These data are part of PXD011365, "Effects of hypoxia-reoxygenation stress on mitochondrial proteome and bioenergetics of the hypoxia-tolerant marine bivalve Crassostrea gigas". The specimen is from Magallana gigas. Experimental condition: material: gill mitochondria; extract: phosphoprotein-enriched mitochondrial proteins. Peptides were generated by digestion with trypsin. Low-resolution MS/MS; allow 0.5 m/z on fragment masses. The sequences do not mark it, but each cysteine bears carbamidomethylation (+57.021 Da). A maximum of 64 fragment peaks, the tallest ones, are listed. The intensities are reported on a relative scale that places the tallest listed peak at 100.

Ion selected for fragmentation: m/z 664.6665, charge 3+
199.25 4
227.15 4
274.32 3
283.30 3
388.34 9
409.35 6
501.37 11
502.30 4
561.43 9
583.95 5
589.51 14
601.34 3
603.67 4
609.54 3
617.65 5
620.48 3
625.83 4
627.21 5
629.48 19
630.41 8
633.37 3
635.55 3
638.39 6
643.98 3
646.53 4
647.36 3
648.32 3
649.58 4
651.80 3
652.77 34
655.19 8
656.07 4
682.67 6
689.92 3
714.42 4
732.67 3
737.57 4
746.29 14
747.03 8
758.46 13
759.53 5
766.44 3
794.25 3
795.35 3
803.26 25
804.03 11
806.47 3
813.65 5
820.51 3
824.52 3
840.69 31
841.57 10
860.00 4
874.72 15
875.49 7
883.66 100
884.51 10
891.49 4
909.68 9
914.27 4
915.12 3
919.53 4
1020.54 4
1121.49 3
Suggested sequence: LICDFNKDDLEQLNVR, very high, 99%
Mass error: -0.3 ppm
Bond coverage: 9 of 15
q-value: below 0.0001
Order taken from the database: C3-K7
Labelled peaks:
- 274.32: y2
- 388.34: y3
- 501.37: y4
- 629.48: y5
- 758.46: y6
- 883.66: y14++
- 589.51: y14+++
- 227.15: b2
- 891.49: b7
- 1121.49: b9
- 561.43: b9++
- 860.00: b14++
- 909.68: b15++
- 199.25: a2
- 803.26: b13++ or y13++
- 630.41: y5 M+1
- 759.53: y6 M+1